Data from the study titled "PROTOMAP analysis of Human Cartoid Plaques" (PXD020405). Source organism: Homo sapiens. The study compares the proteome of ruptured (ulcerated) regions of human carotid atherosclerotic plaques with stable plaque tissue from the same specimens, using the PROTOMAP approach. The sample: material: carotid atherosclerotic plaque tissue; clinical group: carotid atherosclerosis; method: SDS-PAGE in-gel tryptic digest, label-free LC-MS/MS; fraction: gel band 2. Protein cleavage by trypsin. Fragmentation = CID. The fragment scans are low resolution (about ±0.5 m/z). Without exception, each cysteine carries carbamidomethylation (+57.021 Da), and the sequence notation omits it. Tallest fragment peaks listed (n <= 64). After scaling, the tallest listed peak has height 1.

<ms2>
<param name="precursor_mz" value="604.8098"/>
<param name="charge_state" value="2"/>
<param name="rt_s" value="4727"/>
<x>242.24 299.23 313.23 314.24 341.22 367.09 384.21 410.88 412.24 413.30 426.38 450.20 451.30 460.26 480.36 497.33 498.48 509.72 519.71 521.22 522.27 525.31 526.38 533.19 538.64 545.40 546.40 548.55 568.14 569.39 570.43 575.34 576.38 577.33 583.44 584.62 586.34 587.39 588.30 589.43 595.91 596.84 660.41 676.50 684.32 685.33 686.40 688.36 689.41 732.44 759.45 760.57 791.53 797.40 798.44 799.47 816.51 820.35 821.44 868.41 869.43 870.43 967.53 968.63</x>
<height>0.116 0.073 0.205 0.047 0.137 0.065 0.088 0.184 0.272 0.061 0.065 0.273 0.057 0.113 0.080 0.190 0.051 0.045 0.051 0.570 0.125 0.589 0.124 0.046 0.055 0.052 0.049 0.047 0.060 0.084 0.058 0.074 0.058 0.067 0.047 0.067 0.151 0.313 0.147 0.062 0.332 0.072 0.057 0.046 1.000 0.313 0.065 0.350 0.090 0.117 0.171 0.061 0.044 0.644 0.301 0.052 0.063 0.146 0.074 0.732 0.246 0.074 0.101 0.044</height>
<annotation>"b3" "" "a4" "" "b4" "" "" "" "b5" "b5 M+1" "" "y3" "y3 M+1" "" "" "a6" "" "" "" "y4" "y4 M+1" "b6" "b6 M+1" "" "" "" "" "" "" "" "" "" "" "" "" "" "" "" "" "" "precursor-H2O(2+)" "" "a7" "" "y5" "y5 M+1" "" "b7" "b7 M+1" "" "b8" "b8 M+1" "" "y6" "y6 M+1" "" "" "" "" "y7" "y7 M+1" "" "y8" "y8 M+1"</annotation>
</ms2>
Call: LGAVALYACDR
Probability correct: 99%
PTMs: only the fixed ones
Mass error: +2.6 ppm
Matched intensity: 70%
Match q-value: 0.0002
Source protein: Sushi, nidogen and EGF-like domain-containing protein 1 (SNED1, Q8TER0)
Protein positions: 716-726
Order not shown by the fragments: L1-A3, C9-R11